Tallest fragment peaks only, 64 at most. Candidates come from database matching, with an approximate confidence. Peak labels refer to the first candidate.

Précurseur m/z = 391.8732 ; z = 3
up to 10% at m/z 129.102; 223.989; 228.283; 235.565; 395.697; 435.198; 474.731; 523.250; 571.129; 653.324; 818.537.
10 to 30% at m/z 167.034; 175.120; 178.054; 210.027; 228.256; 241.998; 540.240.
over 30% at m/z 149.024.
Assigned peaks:
175.120,y1
395.697,y6++
474.731,y8++
523.250,y9++
540.240,y4
653.324,y5
Proposed peptide: KPGTHLYSDR
Estimated confidence: very high, 99%
Monoisotopic mass: 1172.5938 Da | Mass error: +3.4 ppm | Bonds covered: 6 of 9 | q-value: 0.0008 | Precursor neutral mass: 1172.598 Da

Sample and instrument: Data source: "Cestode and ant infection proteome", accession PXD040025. organism=Temnothorax nylanderi. Digested with trypsin. Note that the data were acquired on Q Exactive HF with HCD fragmentation.